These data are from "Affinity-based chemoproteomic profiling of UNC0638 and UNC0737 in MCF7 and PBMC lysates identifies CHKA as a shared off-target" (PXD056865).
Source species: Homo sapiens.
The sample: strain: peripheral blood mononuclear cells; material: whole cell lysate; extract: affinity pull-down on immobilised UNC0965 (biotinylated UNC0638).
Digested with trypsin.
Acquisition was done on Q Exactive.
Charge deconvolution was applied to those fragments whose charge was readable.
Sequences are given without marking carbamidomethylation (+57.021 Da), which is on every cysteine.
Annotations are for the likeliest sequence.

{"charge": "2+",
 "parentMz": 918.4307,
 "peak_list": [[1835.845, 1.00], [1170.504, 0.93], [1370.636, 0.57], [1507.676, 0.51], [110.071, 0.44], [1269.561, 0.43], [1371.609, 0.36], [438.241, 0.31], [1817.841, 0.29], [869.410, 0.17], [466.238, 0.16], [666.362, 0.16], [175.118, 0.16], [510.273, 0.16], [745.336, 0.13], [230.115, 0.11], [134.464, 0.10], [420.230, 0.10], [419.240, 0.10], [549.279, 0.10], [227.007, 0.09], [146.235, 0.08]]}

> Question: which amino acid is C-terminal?
Arginine, i.e. R.

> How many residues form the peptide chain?
17 amino acid residues.

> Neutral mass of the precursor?
It comes to 1834.847 Da, via (m/z − 1.00728) × 2.

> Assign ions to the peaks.
110.071 imm. H, 175.118 y(1), 230.115 b(3), 466.238 b(5), 510.273 y(4), 549.279 b(6)-18, 666.362 b(7), 745.336 y(13)-18^2+, 869.410 y(7), 1170.504 y(10), 1269.561 y(11), 1370.636 y(12), 1507.676 y(13), 1835.845 prec

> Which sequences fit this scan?
  AASVHTVGEDTEETPHR | almost certain, 99%

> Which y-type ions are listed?
y1, y4, y7, y10, y11, y12 and y13.

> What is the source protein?
Ribonucleases P/MRP protein subunit POP1 (POP1, Q99575), residues 449 to 465.

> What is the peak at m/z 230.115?
The ion b(3) accounts for m/z 230.115: the first 3 residues (AAS), charge 1+.